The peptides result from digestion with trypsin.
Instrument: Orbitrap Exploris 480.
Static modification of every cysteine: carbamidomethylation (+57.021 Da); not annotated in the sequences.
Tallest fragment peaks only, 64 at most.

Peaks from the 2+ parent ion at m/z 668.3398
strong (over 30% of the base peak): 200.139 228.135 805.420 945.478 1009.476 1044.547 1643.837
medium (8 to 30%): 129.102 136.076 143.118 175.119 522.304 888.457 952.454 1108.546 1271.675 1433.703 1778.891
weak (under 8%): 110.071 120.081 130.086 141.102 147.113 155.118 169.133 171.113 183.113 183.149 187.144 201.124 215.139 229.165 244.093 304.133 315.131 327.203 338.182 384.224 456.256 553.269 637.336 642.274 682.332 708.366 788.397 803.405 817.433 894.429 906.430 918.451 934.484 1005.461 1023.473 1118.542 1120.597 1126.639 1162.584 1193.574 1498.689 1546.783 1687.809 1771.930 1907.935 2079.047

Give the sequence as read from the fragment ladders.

Precursor m/z 668.3398, charge 2+, neutral mass 1334.665 Da.

In the y series, reading runs from the C-terminus and begins at water plus a proton (19.018):
y1 175.119: +156.101 = R
y2 338.182: +163.063 = Y
y4 522.304: +184.122 = perhaps A + L/I (order unknown)
y5 637.336: +115.032 = D
y6 708.366: +71.030 = A
y7 805.420: +97.054 = P
y8 952.454: +147.034 = M(+15.99)
y9 1009.476: +57.022 = G
y10 1108.546: +99.070 = V
Step from the last y ion to MH+: 227.13 = perhaps A + R, or L/I + N, or Q + V (order unknown)

b ions: N-terminus first, starting mass one proton (1.007):
b2 228.135: +227.128 = perhaps A + R, or L/I + N, or Q + V (order unknown)
b3 327.203: +99.068 = V
b4 384.224: +57.021 = G

These steps get as far as <gap 227.128>VGM(+15.99)PAD<gap 184.122>YR, leaving the gaps open.

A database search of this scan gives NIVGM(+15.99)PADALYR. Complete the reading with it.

NI weighs 227.127, for the gap of 227.128.
AL weighs 184.121, for the gap of 184.122.
Calculated mass 1334.665 Da; observed 1334.665 Da.

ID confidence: 0.99
Peak assignments:
* 805.420 = y7
* 945.478 = y9-CH4SO
* 200.139 = a2
* 1044.547 = y10-CH4SO
* 1009.476 = y9
* 228.135 = b2
* 1108.546 = y10
* 522.304 = y4
* 952.454 = y8
* 888.457 = y8-CH4SO
* 175.119 = y1
* 136.076 = immonium Y
* 327.203 = b3
* 384.224 = b4
* 637.336 = y5
* 788.397 = y7-NH3
* 708.366 = y6
* 304.133 = int. VGM(+15.99)
* 338.182 = y2